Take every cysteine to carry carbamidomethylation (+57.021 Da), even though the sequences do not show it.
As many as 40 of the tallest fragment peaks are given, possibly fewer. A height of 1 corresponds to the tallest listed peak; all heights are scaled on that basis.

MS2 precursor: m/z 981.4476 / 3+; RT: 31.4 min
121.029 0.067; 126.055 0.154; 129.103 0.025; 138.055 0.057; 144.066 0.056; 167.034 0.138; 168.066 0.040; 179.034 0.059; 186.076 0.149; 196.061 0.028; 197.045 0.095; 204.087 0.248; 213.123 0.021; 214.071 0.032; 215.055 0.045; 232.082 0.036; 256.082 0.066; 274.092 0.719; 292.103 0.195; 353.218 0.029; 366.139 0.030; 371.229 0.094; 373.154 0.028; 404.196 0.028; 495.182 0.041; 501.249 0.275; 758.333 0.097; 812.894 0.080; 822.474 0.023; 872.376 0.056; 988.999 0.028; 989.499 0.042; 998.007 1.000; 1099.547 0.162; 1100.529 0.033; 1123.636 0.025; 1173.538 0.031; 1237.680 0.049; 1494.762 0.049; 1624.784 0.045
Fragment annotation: -
Proposed peptides: not identified
Measured neutral mass: 2941.321 Da

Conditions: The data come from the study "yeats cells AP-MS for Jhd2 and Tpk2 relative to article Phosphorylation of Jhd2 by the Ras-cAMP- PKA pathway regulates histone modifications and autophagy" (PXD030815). Sample origin: Saccharomyces cerevisiae. Yeast grown in YPD to OD600 1.0; bead-beater lysis; anti-FLAG or IgG bead pull-down of tagged bait; on-bead reduction, alkylation, trypsin digestion; C18 desalting; nanoLC (PepMap C18, 70 min gradient) on Q Exactive HF, DDA; Proteome Discoverer search with phosphosites. Sample conditions: material: affinity-purified protein complexes from cell lysate; medium: YPD rich medium; time: grown to OD600 1.0; extract: anti-FLAG or IgG bead affinity purification, on-bead trypsin digest. Digestion of the proteins employed trypsin. Note that the data were acquired on Q Exactive HF with HCD fragmentation.